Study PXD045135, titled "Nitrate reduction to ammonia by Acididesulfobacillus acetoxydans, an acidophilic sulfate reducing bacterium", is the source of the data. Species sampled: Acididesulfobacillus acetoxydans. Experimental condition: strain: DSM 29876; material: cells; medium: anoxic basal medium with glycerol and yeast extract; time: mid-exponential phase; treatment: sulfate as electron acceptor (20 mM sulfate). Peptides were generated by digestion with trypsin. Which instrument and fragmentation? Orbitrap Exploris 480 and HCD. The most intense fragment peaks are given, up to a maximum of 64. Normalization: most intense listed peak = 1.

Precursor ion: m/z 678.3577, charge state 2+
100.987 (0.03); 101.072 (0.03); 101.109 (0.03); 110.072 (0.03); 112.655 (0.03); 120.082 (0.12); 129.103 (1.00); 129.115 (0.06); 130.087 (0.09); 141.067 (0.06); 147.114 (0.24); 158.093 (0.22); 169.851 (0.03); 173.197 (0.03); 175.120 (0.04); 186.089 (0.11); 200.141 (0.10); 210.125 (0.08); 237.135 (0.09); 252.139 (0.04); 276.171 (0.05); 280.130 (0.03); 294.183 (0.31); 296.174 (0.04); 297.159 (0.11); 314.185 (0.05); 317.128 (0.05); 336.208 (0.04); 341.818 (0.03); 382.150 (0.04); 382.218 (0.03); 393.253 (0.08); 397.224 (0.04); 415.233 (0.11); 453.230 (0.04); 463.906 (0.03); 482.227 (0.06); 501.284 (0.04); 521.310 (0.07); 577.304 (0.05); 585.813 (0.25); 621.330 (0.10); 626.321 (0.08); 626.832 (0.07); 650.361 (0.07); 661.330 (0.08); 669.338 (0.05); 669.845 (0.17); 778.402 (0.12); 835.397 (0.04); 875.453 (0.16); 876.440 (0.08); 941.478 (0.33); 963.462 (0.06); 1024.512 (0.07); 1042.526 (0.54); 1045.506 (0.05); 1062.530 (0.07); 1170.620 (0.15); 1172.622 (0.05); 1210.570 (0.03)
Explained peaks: 147.114 y1+ +K, 294.183 y2+ +F, 393.253 y3+ +V, 521.310 y4+ +Q, 650.361 y5+ +E, 778.402 y6+ +Q, 941.478 y7+ +Y, 1042.526 y8+ +T, 1170.620 y9+ +K, 585.813 y9++, 621.330 y10++ +A, 186.089 b2+ +NA, 314.185 b3+ +K, 415.233 b4+ +T, 835.397 b7+ +YQE, 963.462 b8+ +Q, 482.227 b8++, 1062.530 b9+ +V, 129.103 y1-H2O+, 130.087 y1-NH3+, 276.171 y2-H2O+, 1024.512 y8-H2O+, 577.304 y9-NH3++, 296.174 b3-H2O+, 297.159 b3-NH3+, 397.224 b4-H2O+, 1045.506 b9-NH3+, 158.093 a2+, 669.338 prec-H2O++, 669.845 prec-NH3++, 200.141 int(AK), 101.072 imm. Q, 101.109 imm. K, 120.082 imm. F
First choice: NAKTYQEQVFK, high, 99%
Mods: none | Molecular formula: C61H94N16O19 | Mass error: +9.4 ppm | Bonds covered: 10 of 10 | Observed mass: 1354.701 Da